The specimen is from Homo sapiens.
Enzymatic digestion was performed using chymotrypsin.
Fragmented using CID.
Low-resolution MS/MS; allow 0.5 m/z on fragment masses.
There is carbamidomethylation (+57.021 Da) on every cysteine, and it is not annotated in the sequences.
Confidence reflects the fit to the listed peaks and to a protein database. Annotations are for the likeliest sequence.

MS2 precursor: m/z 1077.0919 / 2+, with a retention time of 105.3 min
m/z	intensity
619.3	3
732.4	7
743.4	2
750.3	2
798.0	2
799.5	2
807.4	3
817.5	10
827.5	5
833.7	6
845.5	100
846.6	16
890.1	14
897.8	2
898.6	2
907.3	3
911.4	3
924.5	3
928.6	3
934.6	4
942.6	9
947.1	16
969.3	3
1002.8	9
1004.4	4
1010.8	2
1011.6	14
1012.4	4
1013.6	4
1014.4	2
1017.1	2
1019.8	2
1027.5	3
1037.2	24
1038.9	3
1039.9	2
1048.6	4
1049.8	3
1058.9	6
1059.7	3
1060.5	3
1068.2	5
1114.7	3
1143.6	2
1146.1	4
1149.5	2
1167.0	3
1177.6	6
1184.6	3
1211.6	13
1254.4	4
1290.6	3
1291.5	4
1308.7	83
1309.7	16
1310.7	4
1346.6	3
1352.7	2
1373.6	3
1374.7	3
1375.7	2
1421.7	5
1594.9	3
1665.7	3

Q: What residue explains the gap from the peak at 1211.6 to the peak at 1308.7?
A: The separation is 97.1, consistent with proline (P) at residue mass 97.1.

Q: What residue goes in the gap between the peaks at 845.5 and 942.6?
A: The gap equals 97.1 and corresponds to proline (P), which has a residue mass of 97.1.

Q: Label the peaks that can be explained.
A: 1114.7 (y10); 1211.6 (y11 +P); 1308.7 (y12 +P); 1421.7 (y13 +L); 619.3 (b5); 732.4 (b6 +L); 845.5 (b7 +L); 942.6 (b8 +P); 1352.7 (b12); 1594.9 (b14 +EL); 890.1 (b16(2+) +AL); 947.1 (b17(2+) +N); 1290.6 (y12-18); 827.5 (b7-18); 924.5 (b8-18); 817.5 (a7); 1011.6 (a9 or b18(2+)); 1068.2 (prec-18(2+)); 846.6 (b7+i); 1309.7 (y12+i)

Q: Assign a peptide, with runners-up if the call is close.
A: RPEVHLLPPPSEELALNEL 0.90

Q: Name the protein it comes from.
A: Immunoglobulin alpha-2 heavy chain (P0DOX2), residues 329 to 347 (not unique: other genes encoding it, 2).

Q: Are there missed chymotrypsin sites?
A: 3 in total, after L6, L14 and L16.

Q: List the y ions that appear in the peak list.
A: y10, y11, y12 and y13.

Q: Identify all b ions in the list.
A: b5, b6, b7, b8, b12, b14, b16 and b17.